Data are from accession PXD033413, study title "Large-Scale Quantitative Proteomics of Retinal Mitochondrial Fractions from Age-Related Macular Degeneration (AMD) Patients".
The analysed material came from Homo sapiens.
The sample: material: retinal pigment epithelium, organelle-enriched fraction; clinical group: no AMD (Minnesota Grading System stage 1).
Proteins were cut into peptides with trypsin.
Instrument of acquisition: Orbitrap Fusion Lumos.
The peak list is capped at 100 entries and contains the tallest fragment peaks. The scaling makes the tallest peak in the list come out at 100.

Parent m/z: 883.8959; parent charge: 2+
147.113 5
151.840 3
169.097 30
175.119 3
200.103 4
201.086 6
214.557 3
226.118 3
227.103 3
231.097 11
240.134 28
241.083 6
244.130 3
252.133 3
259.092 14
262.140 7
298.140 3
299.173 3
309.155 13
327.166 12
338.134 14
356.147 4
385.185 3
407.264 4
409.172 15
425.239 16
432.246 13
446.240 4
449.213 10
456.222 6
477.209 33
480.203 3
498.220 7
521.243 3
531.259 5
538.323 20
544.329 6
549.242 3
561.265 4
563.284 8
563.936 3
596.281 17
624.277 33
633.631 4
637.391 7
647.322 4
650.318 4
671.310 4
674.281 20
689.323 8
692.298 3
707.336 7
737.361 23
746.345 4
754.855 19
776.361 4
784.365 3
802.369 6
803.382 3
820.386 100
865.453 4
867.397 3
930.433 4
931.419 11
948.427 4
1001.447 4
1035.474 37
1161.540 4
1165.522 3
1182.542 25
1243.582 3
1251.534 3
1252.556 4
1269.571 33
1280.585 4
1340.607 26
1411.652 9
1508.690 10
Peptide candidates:
1) EEPAASFSQP(ox)GSMGLDK	confident
Modified residues: oxidation on P10; Calculated monoisotopic mass: 1765.7829 Da; Error: -3.2 ppm; Matched intensity: 62%; From protein: Multiple coagulation factor deficiency protein 2 (MCFD2, Q8NI22); Position in protein: 27-43; Protein's organism: Homo sapiens; Specificity: one end was not made by the enzyme; Residues whose order the peaks leave open: S8-Q9, G14-L15
Fragment matches: y(1) at 147.113 | PA internal at 169.097 | EP internal at 227.103 | a(2) at 231.097 | PAA internal at 240.134 | b(2)-18 at 241.083 | y(2)-18 at 244.130 | b(2) at 259.092 | y(2) at 262.140 | EPA internal at 298.140 | PAAS internal at 327.166 | b(3)-18 at 338.134 | b(3) at 356.147 | b(4)-18 at 409.172 | y(4) at 432.246 | b(5)-18 at 480.203 | b(5) at 498.220 | PAASFS internal at 561.265 | y(5) at 563.284 | y(6) at 650.318 | y(7)-18 at 689.323 | y(7) at 707.336 | y(15)-17^2 at 746.345 | y(15)^2 at 754.855 | y(8)-18 at 802.369 | y(8) at 820.386 | y(9)-18 at 930.433 | y(9)-17 at 931.419 | y(10) at 1035.474 | y(11)-17 at 1165.522 | y(11) at 1182.542 | y(12)-17 at 1252.556 | y(12) at 1269.571 | y(13) at 1340.607 | y(14) at 1411.652 | y(15) at 1508.690